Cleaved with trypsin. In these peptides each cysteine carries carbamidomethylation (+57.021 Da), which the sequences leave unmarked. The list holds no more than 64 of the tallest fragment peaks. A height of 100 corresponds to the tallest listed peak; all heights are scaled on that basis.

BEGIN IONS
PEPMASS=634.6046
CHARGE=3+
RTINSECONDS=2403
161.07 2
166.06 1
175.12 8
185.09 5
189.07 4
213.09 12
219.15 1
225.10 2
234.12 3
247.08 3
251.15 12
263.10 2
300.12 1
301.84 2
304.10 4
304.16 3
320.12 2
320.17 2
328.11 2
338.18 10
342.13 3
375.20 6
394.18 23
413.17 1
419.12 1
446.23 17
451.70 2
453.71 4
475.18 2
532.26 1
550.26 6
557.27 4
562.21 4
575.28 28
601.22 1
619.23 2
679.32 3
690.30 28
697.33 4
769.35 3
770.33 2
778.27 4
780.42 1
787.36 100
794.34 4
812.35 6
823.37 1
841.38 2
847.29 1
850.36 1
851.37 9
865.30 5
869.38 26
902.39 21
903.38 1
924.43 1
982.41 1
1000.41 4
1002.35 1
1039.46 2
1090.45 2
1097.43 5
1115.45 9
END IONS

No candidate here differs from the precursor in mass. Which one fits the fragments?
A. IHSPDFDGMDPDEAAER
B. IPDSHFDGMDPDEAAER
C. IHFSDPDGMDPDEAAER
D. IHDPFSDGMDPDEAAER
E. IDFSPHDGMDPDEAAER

A, peptide IHSPDFDGMDPDEAAER.

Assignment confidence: 0.99
Ion assignments: 175.12 -> y1, 185.09 -> int SP, 189.07 -> int GM, 213.09 -> int PD, 225.10 -> int HS, 247.08 -> int MD, 251.15 -> b2, 263.10 -> int DF, 300.12 -> int SPD, 304.10 -> int DGM, 304.16 -> y2, 320.12 -> int FDG, 320.17 -> b3-18, 328.11 -> int DPD, 338.18 -> b3, 342.13 -> int PDE, 375.20 -> y3, 394.18 -> y7^2+, 413.17 -> int PDEA, 419.12 -> int DGMD, 446.23 -> y4, 451.70 -> y8^2+, 475.18 -> int PDFD, 532.26 -> b5-18, 550.26 -> b5, 557.27 -> y5-18, 575.28 -> y5, 679.32 -> b6-18, 690.30 -> y6, 697.33 -> b6, 769.35 -> y7-18, 770.33 -> y7-17, 787.36 -> y7, 794.34 -> b7-18, 812.35 -> b7, 841.38 -> a8, 851.37 -> b8-18, 869.38 -> b8, 902.39 -> y8, 982.41 -> b9-18, 1000.41 -> b9, 1090.45 -> y10, 1097.43 -> b10-18, 1115.45 -> b10